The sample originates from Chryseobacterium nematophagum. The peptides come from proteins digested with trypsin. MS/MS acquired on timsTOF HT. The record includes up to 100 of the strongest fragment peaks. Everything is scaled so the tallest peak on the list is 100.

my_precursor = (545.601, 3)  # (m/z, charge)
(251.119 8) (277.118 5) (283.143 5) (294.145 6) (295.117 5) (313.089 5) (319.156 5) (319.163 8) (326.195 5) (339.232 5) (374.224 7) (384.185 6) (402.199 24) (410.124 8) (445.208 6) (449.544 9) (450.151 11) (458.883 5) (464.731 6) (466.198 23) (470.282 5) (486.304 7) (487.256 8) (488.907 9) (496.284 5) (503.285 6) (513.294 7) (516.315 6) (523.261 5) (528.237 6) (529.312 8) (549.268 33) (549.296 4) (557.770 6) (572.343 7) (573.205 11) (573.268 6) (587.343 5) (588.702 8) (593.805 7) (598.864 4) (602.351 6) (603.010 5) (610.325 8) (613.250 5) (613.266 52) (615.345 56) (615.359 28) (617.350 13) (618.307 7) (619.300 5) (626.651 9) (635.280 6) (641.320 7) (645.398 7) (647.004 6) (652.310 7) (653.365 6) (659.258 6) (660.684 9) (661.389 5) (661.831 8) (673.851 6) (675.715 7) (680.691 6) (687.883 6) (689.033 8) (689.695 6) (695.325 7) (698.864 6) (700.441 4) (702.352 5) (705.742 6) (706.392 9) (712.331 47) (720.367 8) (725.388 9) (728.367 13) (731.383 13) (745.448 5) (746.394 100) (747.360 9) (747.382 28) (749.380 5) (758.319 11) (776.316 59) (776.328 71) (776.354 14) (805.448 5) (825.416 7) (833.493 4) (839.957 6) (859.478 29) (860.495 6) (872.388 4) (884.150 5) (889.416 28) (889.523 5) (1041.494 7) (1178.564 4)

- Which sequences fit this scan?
  KPIEFMIYFM(+15.99)DGK (high, 99%)

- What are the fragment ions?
  y3 (319.163); y4-CH4SO (402.199); y7++ (445.208); y4 (466.198); int PIEF (487.256); y5-CH4SO (549.268); int YFM(+15.99)D (573.205); y5 (613.266); b5 (615.345); y6-CH4SO (712.331); int PIEFMI (731.383); b6 (746.394); y6-H2O (758.319); y6 (776.328); y7-CH4SO (825.416); b7 (859.478); y7-NH3 (872.388); y7 (889.416)

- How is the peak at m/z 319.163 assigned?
  It is y3 at m/z 319.163: the last 3 residues (DGK), charge 1+.

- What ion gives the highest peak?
  The peak at m/z 746.394 is the ion b6, which here means the first 6 residues (KPIEFM), charge 1+.

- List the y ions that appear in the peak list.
  y3, y4, y5, y6 and y7.

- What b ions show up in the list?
  b5, b6 and b7.